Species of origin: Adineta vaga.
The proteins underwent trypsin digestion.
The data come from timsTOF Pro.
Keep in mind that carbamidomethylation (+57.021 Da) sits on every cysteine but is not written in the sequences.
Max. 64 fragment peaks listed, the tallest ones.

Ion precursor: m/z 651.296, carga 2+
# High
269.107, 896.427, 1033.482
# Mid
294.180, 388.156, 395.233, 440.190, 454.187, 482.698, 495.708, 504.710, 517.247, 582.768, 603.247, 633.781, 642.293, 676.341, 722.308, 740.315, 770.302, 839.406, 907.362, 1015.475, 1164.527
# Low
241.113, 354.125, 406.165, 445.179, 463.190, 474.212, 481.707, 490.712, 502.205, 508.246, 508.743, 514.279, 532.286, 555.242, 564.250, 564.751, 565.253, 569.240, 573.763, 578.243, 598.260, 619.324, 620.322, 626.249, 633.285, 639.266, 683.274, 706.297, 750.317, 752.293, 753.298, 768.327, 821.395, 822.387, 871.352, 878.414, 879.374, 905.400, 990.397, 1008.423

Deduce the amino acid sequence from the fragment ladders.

The precursor appears at m/z 651.296 with charge 2+; its neutral mass is 1300.577 Da.

Starting from water plus a proton (19.018), the y series reads from the C-terminus:
y2 294.180: +275.162 = a gap that fits F + K (order open)
y3 395.233: +101.053 = T
y4 532.286: +137.053 = H
y5 619.324: +87.038 = S
y6 676.341: +57.017 = G
y7 839.406: +163.065 = Y
y8 896.427: +57.021 = G
y9 1033.482: +137.055 = H
y10 1164.527: +131.045 = M
Taking the last y ion from MH+ leaves 137.06 = H

Start at 1.007 (a proton) and follow the b series from the N-terminus:
b2 269.107: +268.100 = a gap that fits H + M (order open)
b3 406.165: +137.058 = H
b4 463.190: +57.025 = G
b5 626.249: +163.059 = Y
b6 683.274: +57.025 = G
b7 770.302: +87.028 = S
b8 907.362: +137.060 = H
b9 1008.423: +101.061 = T
End of the b ladder to MH+ - H2O: 275.15 = a gap that fits F + K (order open)

From these steps alone: HMHGYGSHT{275.162}.

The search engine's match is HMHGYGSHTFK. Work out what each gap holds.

Gap 275.162 -> FK (275.163)
The whole peptide comes to 1300.577 Da, against 1300.577 measured.

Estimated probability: 99%
Interpreted peaks: 1033.48 is y9, 269.11 is b2, 896.43 is y8, 388.16 is b3-H2O, 642.29 is parent-H2O++, 582.77 is y10++, 517.25 is y9++, 495.71 is b9-H2O++, 294.18 is y2, 676.34 is y6, 504.71 is b9++, 770.30 is b7, 1015.48 is y9-H2O, 839.41 is y7, 454.19 is b8++, 907.36 is b8, 1164.53 is y10, 395.23 is y3, 241.11 is a2, 626.25 is b5, 578.24 is b10++, 406.17 is b3, 990.40 is b9-H2O, 878.41 is y8-H2O, 752.29 is b7-H2O, 532.29 is y4, 569.24 is b10-H2O++, 463.19 is b4, 598.26 is a5, 821.40 is y7-H2O, 822.39 is y7-NH3, 508.25 is y9-H2O++, 1008.42 is b9, 445.18 is b4-H2O, 514.28 is y4-H2O, 619.32 is y5, 683.27 is b6, 573.76 is y10-H2O++, 879.37 is a8